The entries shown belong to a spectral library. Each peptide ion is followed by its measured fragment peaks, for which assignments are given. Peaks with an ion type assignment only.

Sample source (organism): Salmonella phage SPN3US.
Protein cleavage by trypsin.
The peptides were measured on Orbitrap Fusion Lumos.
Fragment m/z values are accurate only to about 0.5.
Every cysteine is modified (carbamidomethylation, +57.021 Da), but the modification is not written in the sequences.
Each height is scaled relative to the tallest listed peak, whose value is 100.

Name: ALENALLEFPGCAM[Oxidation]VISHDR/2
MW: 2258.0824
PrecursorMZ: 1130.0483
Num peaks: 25
157.22 26 a2+
175.16 46 y1+
185.19 46 b2+
314.26 26 b3+
410.31 25 b4-H2O+ or y3-NH3+
411.28 30 b4-NH3+
427.28 32 y3+
428.33 48 b4+
471.34 24 a5+
482.26 64 b5-NH3+
496.31 25 y4-H2O+
499.29 100 b5+
500.30 34 b5+ M+1
514.30 65 y4+
515.31 23 y4+ M+1
584.35 25 a6+
595.34 52 b6-NH3+
612.36 54 b6+
613.33 26 b6+ M+1
627.38 27 y5+
703.37 43 y12++
708.45 24 b7-NH3+ or y6-H2O+
726.41 27 y6+
815.42 28 y14-H2O++
1258.51 50 y11+
Confidence: confident, 99%

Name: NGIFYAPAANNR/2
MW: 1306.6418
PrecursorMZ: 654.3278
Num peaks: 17
120.19 18 immonium F
136.20 21 immonium Y
144.18 10 a2+
172.08 54 b2+
175.17 36 y1+
257.15 61 a3+
267.22 11 b3-H2O+
268.14 16 b3-NH3+
285.18 95 b3+
321.64 9 y6++
625.30 16 y6-NH3+
642.33 99 y6+
645.48 26 prec-H2O++
713.42 56 y7+
876.44 59 y8+
1023.50 100 y9+
1024.44 12 y9+ M+1
Confidence: confident, 99%

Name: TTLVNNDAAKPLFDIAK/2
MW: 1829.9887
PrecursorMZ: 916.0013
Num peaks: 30
129.19 26 y1-H2O+
147.19 28 y1+
175.26 12 a2+
185.13 40 b2-H2O+
200.22 10 y2-H2O+
203.12 27 b2+
218.22 37 y2+
298.19 100 b3-H2O+
316.26 40 b3+
331.31 20 y3+
387.29 15 a4+
397.40 7 b4-H2O+
415.23 26 b4+
446.24 20 y4+
593.34 16 y5+
708.87 19 y13++
758.48 22 b7+ or y14++
785.46 13 y7-H2O+
803.53 99 y7+
804.44 14 y7+ M+1
815.07 12 y15++
829.51 6 b8+
856.58 6 y16-H2O++
907.22 10 prec-H2O++
931.64 21 y8+
1002.64 16 y9+
1073.66 18 y10+
1188.62 9 y11+
1302.70 10 y12+
1416.70 11 y13+
Confidence: confident, 99%